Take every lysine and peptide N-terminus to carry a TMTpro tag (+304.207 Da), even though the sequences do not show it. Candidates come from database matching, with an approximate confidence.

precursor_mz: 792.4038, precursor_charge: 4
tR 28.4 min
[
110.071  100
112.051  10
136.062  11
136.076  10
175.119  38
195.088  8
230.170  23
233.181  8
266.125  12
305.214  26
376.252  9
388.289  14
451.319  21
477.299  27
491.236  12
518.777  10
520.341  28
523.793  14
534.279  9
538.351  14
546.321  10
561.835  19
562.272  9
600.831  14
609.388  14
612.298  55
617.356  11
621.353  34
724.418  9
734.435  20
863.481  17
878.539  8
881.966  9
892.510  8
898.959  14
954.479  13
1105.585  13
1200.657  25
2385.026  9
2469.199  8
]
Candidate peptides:
  STQIENQHQGAQDTSDLMSPSKR (confidence 0.90)
Chemical formula: C118[13C]14H218N36[15N]4O47S
Monoisotopic mass: 3165.5970 Da
Mass error: -3.4 ppm
Explained intensity: 42%
Backbone bonds with an ion: 8 of 22
Protein: Integrator complex subunit 10 (INTS10, Q9NVR2)
Fragment matches:
- 175.119: y1 +R
- 878.539: y5
- 561.835: y7²⁺ +LM
- 898.959: y14²⁺
- 621.353: b3 +STQ
- 734.435: b4 +I
- 863.481: b5 +E
- 1105.585: b7 +NQ
- 954.479: y15-NH3²⁺
- 110.071: immonium H
- 305.214: whole tag

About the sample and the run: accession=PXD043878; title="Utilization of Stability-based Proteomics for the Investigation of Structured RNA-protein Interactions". Origin (species): Homo sapiens. Sample details: strain: LNCaP; material: nuclear lysate. The peptides come from proteins digested with trypsin. How were the spectra acquired? On Orbitrap Exploris 480, using HCD.